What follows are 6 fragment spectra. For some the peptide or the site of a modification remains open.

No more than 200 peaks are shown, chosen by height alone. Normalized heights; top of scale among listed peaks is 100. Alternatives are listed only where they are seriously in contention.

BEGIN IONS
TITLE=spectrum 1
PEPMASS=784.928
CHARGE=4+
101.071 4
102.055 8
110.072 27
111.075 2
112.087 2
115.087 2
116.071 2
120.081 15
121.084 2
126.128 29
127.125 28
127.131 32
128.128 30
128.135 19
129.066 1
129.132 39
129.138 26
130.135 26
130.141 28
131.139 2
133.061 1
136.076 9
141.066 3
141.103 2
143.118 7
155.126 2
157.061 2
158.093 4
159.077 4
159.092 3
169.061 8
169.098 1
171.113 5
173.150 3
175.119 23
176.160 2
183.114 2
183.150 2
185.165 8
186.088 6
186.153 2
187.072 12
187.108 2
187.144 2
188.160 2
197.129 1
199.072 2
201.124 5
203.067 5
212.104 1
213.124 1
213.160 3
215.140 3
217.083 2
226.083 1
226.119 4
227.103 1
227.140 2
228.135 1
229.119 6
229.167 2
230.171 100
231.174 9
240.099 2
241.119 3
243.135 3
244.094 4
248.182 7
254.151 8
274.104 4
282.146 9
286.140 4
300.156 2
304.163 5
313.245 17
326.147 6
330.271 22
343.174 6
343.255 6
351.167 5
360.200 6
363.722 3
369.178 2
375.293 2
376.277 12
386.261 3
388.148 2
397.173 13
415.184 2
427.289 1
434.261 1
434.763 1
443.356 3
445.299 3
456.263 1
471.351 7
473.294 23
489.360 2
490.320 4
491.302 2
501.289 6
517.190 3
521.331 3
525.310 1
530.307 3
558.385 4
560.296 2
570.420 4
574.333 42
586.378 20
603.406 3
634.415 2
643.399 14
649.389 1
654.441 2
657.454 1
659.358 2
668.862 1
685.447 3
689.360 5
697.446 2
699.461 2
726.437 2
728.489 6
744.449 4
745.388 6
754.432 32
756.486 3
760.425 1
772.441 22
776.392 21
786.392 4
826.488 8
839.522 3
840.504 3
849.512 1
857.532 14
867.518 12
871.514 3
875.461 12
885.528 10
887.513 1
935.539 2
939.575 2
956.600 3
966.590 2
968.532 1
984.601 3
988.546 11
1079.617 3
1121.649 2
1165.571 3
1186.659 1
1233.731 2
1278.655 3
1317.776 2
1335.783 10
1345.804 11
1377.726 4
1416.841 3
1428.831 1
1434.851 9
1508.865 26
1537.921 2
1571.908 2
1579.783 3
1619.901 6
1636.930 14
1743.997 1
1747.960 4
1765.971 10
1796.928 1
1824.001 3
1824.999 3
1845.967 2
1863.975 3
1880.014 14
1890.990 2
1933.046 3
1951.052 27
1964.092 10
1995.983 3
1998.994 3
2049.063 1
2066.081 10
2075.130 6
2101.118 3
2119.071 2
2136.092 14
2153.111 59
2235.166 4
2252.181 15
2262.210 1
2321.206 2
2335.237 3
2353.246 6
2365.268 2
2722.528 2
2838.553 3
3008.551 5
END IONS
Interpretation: EGLDK[TMT6plex]LVSDANEQYK[TMT6plex]LVSDTIGQR [99%]
Monoisotopic mass: 3135.6818 Da | Matched intensity: 73%
Fragment assignments: 101.071 immonium Q, 102.055 a1, 112.087 immonium R-NH3, 126.128 reporter ion, 127.125 reporter ion, 127.131 reporter ion, 128.128 reporter ion, 128.135 reporter ion, 129.132 reporter ion, 129.138 reporter ion, 130.135 reporter ion, 130.141 reporter ion, 131.139 reporter ion, 136.076 immonium Y, 143.118 int(GL-CO), 158.093 y1-NH3, 159.077 a2, 169.061 b2-H2O, 169.098 int(VS-H2O), 171.113 int(GL), 175.119 y1, 185.165 int(LV-CO), 186.088 int(AN), 187.072 b2, 187.108 int(VS), 187.144 int(TI-CO), 197.129 int(TI-H2O), 199.072 int(DT-H2O), 201.124 int(LD-CO), 203.067 int(SD), 213.160 int(LV), 215.140 int(TI), 217.083 int(DT), 226.083 int(NE-H2O), 229.119 int(LD), 230.171 whole tag, 231.174 whole tag isotope, 244.094 int(NE), 274.104 int(SDA), 282.146 b3-H2O, 286.140 int(GLD), 300.156 b3, 343.174 y3-NH3, 360.200 y3, 388.148 int(SDAN), 397.173 b4-H2O, 415.184 b4, 434.261 b6-H2O^2, 434.763 b6-H2O^2 isotope, 443.356 int(K[TMT6plex]L-CO), 445.299 int(DK[TMT6plex]-CO), 456.263 y4-NH3, 471.351 int(K[TMT6plex]L), 473.294 int(DK[TMT6plex]), 521.331 int(YK[TMT6plex]), 570.420 int(K[TMT6plex]LV), 574.333 y5, 586.378 int(LDK[TMT6plex]), 634.415 int(YK[TMT6plex]L), 643.399 int(GLDK[TMT6plex]), 649.389 int(QYK[TMT6plex]), 657.454 int(K[TMT6plex]LVS), 685.447 int(DK[TMT6plex]LV), 689.360 y6, 699.461 int(LDK[TMT6plex]L), 744.449 a5, 754.432 b5-H2O, 772.441 b5, 776.392 y7, 857.532 a6, 867.518 b6-H2O, 875.461 y8, 885.528 b6, 956.600 a7, 966.590 b7-H2O, 984.601 b7, 988.546 y9, 1186.659 b9, 1345.804 y10, 1508.865 y11, 1619.901 y12-NH3, 1636.930 y12, 1747.960 y13-H2O, 1765.971 y13, 1880.014 y14, 1933.046 y15-H2O, 1951.052 y15, 2049.063 y16-NH3, 2066.081 y16, 2136.092 y17-NH3, 2153.111 y17, 2235.166 y18-NH3, 2252.181 y18, 2365.268 y19, 2722.528 y20

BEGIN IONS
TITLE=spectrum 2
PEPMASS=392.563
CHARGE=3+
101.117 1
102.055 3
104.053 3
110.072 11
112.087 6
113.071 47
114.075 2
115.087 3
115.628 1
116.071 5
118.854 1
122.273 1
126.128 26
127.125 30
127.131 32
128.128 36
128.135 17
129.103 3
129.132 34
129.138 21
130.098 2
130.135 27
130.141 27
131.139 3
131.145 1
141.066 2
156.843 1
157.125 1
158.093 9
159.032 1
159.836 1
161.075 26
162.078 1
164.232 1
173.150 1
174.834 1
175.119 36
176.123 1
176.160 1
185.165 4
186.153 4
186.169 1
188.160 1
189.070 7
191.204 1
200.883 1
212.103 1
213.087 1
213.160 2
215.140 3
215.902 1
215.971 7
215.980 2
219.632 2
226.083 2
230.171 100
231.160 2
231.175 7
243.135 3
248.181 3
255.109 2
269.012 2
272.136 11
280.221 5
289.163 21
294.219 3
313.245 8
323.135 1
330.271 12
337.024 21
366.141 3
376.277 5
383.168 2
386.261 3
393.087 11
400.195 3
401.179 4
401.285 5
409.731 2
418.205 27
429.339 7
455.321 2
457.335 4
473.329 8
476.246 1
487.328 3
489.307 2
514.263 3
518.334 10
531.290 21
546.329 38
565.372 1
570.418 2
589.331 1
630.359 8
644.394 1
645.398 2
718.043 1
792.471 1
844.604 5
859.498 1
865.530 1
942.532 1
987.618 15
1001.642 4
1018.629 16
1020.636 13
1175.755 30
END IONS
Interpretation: GMK[TMT6plex]VIENR [99%]
Monoisotopic mass: 1174.6695 Da | Matched intensity: 66%
Fragment assignments: 102.055 immonium E, 104.053 immonium M, 112.087 immonium R-NH3, 126.128 reporter ion, 127.125 reporter ion, 127.131 reporter ion, 128.128 reporter ion, 128.135 reporter ion, 129.132 reporter ion, 129.138 reporter ion, 130.135 reporter ion, 130.141 reporter ion, 131.139 reporter ion, 131.145 reporter ion, 158.093 y1-NH3, 161.075 a2, 162.078 a2 isotope, 175.119 y1, 176.123 y1 isotope, 189.070 b2, 230.171 whole tag, 231.175 whole tag isotope, 272.136 y2-NH3, 289.163 y2, 400.195 y3-H2O, 401.179 y3-NH3, 418.205 y3, 514.263 y4-NH3, 518.334 a3, 531.290 y4, 546.329 b3, 570.418 int(K[TMT6plex]VI), 630.359 y5, 645.398 b4, 987.618 y6

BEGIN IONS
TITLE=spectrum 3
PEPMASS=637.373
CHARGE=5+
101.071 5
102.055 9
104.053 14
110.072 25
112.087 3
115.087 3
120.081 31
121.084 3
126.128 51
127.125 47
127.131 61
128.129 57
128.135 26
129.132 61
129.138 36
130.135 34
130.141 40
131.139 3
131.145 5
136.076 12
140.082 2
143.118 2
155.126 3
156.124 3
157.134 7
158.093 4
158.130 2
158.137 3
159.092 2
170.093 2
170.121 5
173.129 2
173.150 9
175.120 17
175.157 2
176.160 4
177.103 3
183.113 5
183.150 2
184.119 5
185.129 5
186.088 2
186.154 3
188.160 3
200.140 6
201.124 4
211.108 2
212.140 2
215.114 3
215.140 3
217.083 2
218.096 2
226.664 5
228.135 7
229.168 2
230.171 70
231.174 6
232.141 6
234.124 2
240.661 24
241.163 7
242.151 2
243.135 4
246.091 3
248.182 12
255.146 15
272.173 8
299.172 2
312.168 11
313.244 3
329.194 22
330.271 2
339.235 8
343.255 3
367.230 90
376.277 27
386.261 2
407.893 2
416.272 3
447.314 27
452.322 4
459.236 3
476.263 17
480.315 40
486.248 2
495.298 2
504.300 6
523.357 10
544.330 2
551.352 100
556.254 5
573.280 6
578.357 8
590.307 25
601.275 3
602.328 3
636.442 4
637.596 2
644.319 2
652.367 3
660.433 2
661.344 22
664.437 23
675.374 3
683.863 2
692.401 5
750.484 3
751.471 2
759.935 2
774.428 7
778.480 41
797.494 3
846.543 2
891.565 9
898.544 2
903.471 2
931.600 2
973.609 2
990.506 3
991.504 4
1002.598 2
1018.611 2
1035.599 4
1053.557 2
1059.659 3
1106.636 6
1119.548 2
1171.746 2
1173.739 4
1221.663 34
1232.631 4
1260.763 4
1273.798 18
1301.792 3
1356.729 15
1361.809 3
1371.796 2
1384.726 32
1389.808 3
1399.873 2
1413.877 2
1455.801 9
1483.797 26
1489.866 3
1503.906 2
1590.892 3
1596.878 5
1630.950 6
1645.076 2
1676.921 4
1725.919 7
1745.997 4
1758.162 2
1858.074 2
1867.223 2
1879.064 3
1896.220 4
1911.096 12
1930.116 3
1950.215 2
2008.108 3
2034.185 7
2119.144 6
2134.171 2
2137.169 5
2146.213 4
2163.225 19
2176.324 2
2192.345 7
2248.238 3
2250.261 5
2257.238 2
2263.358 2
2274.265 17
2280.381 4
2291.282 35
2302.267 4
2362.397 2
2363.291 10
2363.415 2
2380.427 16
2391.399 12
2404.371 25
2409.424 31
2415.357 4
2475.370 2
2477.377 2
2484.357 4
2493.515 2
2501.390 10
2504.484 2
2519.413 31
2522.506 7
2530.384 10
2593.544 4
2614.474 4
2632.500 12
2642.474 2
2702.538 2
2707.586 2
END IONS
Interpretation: [TMT6plex]-HLALNLQEK[TMT6plex]SK[TMT6plex]LESELANFGPR as its M+1 isotope [99%]
Monoisotopic mass: 3180.8228 Da | Matched intensity: 66%
Fragment assignments: 101.071 immonium Q, 102.055 immonium E, 110.072 immonium H, 112.087 immonium R-NH3, 120.081 immonium F, 121.084 immonium F isotope, 126.128 reporter ion, 127.125 reporter ion, 127.131 reporter ion, 128.129 reporter ion, 128.135 reporter ion, 129.132 reporter ion, 129.138 reporter ion, 130.135 reporter ion, 130.141 reporter ion, 131.139 reporter ion, 131.145 reporter ion, 157.134 int(LA-CO), 158.093 y1-NH3, 175.120 y1, 185.129 int(LA), 186.088 int(AN), 200.140 int(LN-CO), 215.140 int(LE-CO), 217.083 int(ES), 228.135 int(LN), 230.171 whole tag, 231.174 whole tag isotope, 240.661 b2^2, 241.163 b2^2 isotope, 242.151 int(LQ), 243.135 int(LE), 255.146 y2-NH3, 272.173 y2, 299.172 int(ALN), 312.168 y3-NH3, 329.194 y3, 339.235 a1, 367.230 b1, 452.322 a2, 459.236 y4-NH3, 476.263 y4, 480.315 b2, 523.357 a3, 551.352 b3, 573.280 y5-NH3, 590.307 y5, 636.442 a4, 644.319 y6-NH3, 661.344 y6, 664.437 b4, 750.484 a5, 774.428 y7, 778.480 b5, 891.565 b6, 903.471 y8, 931.600 int(EK[TMT6plex]SK[TMT6plex]), 990.506 y9, 991.504 y9 isotope, 1002.598 b7-NH3, 1119.548 y10, 1232.631 y11, 1676.921 y13, 1950.215 b11, 2034.185 y14, 2146.213 y15-NH3, 2163.225 y15, 2192.345 b13, 2274.265 y16-NH3, 2291.282 y16, 2391.399 b15-NH3, 2404.371 y17, 2501.390 y18-NH3, 2504.484 b16-NH3, 2614.474 y19-NH3, 2702.538 y20

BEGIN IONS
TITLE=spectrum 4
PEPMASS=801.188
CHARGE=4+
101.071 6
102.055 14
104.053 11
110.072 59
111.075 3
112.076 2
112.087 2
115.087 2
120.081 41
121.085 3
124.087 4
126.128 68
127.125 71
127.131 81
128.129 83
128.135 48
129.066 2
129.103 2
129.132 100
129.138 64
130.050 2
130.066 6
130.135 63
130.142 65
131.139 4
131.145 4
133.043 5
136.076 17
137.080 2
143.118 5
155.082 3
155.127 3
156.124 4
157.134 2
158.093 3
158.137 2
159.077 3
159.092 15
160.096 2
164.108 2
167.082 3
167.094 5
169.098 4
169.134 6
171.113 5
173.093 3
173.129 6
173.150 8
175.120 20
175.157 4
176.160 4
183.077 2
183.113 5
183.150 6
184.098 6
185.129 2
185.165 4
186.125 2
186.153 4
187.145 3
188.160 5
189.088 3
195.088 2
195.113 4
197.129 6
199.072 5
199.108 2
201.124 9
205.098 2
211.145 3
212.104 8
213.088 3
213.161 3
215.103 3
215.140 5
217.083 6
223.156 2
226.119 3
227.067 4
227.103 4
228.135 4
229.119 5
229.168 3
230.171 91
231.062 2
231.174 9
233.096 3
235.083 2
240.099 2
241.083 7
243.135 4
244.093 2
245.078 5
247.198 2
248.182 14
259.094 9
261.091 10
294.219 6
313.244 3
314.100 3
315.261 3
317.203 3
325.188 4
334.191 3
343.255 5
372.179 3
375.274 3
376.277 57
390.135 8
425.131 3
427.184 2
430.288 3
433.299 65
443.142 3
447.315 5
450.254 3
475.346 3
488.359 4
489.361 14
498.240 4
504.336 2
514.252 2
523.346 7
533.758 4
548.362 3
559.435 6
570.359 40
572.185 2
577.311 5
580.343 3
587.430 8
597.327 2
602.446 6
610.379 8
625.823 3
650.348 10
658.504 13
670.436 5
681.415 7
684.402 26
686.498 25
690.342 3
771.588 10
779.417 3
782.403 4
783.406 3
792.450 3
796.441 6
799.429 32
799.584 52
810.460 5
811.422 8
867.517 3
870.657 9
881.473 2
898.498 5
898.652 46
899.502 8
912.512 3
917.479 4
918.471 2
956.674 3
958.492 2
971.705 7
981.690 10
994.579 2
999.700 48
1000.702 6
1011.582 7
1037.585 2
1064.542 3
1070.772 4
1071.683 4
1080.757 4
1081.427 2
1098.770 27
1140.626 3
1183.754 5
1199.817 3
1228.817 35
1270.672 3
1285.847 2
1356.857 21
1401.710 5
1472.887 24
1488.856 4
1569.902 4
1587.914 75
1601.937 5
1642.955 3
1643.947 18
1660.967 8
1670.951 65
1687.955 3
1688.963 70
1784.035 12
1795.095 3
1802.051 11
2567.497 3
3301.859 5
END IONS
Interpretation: [TMT6plex]-K[TMT6plex]VLVTVEEDDTIMEELVDNHGK[TMT6plex] as its M+1 isotope [99%]
Monoisotopic mass: 3199.7255 Da | Matched intensity: 68%
Fragment assignments: 102.055 immonium E, 104.053 immonium M, 110.072 immonium H, 111.075 immonium H isotope, 126.128 reporter ion, 127.125 reporter ion, 127.131 reporter ion, 128.129 reporter ion, 128.135 reporter ion, 129.132 reporter ion, 129.138 reporter ion, 130.135 reporter ion, 130.142 reporter ion, 131.139 reporter ion, 131.145 reporter ion, 167.094 int(HG-CO), 173.129 int(VT-CO), 183.113 int(VT-H2O), 185.165 int(VL-CO), 187.145 int(TI-CO), 189.088 int(DT-CO), 195.088 int(HG), 197.129 int(TI-H2O), 199.072 int(DT-H2O), 201.124 int(VT), 213.161 int(VL), 215.103 int(VD), 215.140 int(TI), 217.083 int(DT), 227.067 int(ED-H2O), 229.119 int(VE), 230.171 whole tag, 231.062 int(DD), 231.174 whole tag isotope, 233.096 int(ME-CO), 241.083 int(EE-H2O), 243.135 int(EL), 245.078 int(ED), 259.094 int(EE), 261.091 int(ME), 294.219 b1^2, 334.191 y4-NH3^2, 372.179 int(EEL), 376.277 y1, 390.135 int(MEE), 433.299 y2, 559.435 a1, 570.359 y3, 587.430 b1, 658.504 a2, 684.402 y4, 686.498 b2, 771.588 a3, 782.403 y5-NH3, 783.406 y5-NH3 isotope, 796.441 parent-H2O^4, 799.429 y5, 799.584 b3, 870.657 a4, 881.473 y6-NH3, 898.498 y6, 898.652 b4, 899.502 y6 isotope, 971.705 a5, 981.690 b5-H2O, 999.700 b5, 1000.702 b5 isotope, 1011.582 y7, 1070.772 a6, 1080.757 b6-H2O, 1098.770 b6, 1140.626 y8, 1356.857 b8, 1687.955 b11, 1688.963 b11 isotope

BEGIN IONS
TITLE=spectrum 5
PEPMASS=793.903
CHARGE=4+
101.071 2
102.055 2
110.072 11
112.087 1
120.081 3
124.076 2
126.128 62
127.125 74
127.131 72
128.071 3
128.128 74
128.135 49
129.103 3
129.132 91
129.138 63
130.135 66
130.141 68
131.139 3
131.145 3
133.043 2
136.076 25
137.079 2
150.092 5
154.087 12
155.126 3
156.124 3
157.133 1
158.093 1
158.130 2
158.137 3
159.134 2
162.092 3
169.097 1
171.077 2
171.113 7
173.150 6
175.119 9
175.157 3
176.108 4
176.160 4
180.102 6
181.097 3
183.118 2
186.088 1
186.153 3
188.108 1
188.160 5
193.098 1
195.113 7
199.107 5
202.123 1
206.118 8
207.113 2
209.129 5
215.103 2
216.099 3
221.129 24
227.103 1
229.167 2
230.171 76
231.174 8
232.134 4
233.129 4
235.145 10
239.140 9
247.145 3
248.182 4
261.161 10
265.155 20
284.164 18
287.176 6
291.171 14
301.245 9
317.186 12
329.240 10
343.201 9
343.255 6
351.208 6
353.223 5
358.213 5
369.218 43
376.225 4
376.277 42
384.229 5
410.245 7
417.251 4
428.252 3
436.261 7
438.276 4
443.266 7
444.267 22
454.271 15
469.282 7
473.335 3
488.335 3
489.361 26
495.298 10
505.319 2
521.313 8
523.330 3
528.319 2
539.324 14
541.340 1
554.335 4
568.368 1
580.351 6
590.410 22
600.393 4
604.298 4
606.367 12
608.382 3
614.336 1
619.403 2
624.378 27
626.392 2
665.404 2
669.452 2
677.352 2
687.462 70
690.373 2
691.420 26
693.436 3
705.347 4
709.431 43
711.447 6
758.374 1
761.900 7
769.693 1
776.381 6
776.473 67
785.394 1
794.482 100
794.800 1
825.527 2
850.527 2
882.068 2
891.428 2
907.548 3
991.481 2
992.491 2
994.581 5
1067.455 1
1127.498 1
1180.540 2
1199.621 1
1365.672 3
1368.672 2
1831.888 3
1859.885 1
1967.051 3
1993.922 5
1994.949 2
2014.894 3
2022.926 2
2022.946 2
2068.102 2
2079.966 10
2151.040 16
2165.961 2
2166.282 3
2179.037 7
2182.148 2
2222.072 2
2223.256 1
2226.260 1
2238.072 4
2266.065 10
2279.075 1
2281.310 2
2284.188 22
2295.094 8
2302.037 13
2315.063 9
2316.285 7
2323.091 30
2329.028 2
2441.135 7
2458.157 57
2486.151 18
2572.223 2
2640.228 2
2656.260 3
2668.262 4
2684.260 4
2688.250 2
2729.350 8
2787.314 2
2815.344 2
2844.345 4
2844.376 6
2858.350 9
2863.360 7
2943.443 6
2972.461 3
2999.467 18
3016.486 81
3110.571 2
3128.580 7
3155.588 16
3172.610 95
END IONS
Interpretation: unassigned

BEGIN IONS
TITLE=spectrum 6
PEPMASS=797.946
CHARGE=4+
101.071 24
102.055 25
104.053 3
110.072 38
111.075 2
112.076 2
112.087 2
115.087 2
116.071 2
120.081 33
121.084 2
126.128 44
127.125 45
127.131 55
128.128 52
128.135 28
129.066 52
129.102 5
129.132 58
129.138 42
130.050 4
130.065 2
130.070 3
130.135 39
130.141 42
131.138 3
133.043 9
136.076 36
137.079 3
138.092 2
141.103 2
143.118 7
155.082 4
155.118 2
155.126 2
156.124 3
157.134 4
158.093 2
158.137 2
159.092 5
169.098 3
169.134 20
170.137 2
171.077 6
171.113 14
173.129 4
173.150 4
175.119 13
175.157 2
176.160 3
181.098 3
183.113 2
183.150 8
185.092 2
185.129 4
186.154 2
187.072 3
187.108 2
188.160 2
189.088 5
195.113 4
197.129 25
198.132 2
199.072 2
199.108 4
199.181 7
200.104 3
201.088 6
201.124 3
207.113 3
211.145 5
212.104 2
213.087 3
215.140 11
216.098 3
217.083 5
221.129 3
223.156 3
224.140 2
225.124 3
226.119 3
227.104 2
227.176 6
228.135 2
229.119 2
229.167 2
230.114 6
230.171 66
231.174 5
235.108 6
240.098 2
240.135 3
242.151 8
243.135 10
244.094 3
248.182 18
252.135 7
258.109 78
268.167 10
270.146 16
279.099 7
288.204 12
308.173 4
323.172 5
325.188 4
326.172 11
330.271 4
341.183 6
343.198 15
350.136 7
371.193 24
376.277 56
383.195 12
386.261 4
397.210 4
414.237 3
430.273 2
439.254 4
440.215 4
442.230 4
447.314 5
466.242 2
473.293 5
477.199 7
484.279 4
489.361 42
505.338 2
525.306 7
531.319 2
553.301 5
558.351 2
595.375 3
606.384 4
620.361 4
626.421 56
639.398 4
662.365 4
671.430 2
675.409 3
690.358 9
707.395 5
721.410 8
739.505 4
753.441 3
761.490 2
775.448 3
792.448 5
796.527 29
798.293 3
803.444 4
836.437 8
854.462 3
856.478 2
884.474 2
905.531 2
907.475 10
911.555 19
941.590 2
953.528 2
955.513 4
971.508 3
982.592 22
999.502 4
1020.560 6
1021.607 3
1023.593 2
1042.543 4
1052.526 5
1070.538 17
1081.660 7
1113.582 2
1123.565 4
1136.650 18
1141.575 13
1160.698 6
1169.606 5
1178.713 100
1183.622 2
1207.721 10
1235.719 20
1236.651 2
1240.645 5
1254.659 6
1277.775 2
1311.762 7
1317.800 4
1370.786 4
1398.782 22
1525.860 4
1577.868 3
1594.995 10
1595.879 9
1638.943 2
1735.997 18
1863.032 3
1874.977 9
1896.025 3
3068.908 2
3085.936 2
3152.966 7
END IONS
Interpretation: GAEILADTFK[TMT6plex]DYAVSTVPVADGLHLK[TMT6plex] [90%]
Monoisotopic mass: 3187.7535 Da | Matched intensity: 67%
Fragment assignments: 101.071 a2, 102.055 immonium E, 110.072 immonium H, 111.075 immonium H isotope, 120.081 immonium F, 121.084 immonium F isotope, 126.128 reporter ion, 127.125 reporter ion, 127.131 reporter ion, 128.128 reporter ion, 128.135 reporter ion, 129.132 reporter ion, 129.138 reporter ion, 130.135 reporter ion, 130.141 reporter ion, 131.138 reporter ion, 136.076 immonium Y, 137.079 immonium Y isotope, 143.118 int(AV-CO), 157.134 int(LA-CO), 169.098 int(VS-H2O), 169.134 int(VP-CO), 170.137 int(VP-CO) isotope, 171.077 int(ST-H2O), 171.113 int(AV), 173.129 int(TV-CO), 183.113 int(TV-H2O), 185.129 int(LA), 187.072 int(AD), 187.108 int(VS), 189.088 int(ST), 197.129 int(VP), 198.132 int(VP) isotope, 199.072 int(DT-H2O), 199.181 int(IL-CO), 201.088 int(AE), 201.124 int(TV), 207.113 int(YA-CO), 215.140 int(EI-CO), 217.083 int(DT), 225.124 int(EI-H2O), 227.176 int(IL), 230.114 a3, 230.171 whole tag, 231.174 whole tag isotope, 235.108 int(YA), 240.098 b3-H2O, 243.135 int(EI), 244.094 int(ADG), 258.109 b3, 268.167 int(PVA), 279.099 int(DY), 308.173 int(GLH), 343.198 a4, 350.136 int(DYA), 371.193 b4, 376.277 y1, 383.195 int(PVAD), 440.215 int(PVADG), 473.293 int(K[TMT6plex]D), 484.279 b5, 489.361 y2, 505.338 int(FK[TMT6plex]), 553.301 int(PVADGL), 606.384 int(TFK[TMT6plex]), 620.361 int(FK[TMT6plex]D), 626.421 y3, 639.398 y10^2, 707.395 int(K[TMT6plex]DYA), 721.410 int(DTFK[TMT6plex]), 739.505 y4, 911.555 y6, 982.592 y7, 1081.660 y8, 1160.698 y9-H2O, 1178.713 y9, 1277.775 y10

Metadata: Source organism: Homo sapiens. Proteins were digested with trypsin. Analysis was carried out on Q Exactive HF-X. The software merged each recognised isotope cluster into one peak at charge 1.